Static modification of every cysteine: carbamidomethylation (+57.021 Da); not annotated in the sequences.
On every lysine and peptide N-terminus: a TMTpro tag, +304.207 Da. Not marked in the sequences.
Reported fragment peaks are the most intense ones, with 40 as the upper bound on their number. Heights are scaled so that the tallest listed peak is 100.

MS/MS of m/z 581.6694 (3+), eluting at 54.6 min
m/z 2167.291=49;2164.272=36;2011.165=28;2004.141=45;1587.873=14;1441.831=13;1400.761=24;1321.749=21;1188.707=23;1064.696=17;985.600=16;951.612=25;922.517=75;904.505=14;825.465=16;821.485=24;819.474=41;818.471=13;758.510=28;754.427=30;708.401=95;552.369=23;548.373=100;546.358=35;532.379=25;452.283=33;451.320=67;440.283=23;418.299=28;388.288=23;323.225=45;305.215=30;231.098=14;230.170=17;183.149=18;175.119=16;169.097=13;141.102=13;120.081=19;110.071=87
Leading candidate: FQQIPASDTK - very strong, 99%
Matched intensity: 33% | Backbone bonds with an ion: 7 of 9 | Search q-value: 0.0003 | Source protein: Regulator of G-protein signaling 14 (Rgs14, O08773) | Taxon: Rattus norvegicus | Precursor neutral mass: 1741.986 Da | Residues whose order the peaks leave open: S7-D8
What each peak is: b(3) (708.401), y(6) (922.517), y(1) (451.320), b(1) (452.283), intact tag (305.215), y(4) (754.427), b(4) (821.485), y(2) (552.369), F immonium (120.081), y(5) (825.465), y(6)-18 (904.505)

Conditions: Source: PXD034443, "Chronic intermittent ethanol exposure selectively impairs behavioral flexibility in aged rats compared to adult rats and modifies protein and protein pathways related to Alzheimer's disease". The biological source of the sample is Rattus norvegicus. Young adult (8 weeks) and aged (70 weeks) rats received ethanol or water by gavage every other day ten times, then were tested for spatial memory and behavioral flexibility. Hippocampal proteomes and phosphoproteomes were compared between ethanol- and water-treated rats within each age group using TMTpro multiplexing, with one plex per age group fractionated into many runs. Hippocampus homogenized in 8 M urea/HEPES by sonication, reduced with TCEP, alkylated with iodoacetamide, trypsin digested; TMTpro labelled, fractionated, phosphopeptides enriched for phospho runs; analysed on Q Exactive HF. Sample conditions: material: hippocampus; time: aged (70 weeks old at start); tmt mix: ethanol gavage and water gavage rats; fraction: 7. Digestion enzyme: trypsin. The spectra were recorded on Q Exactive HF.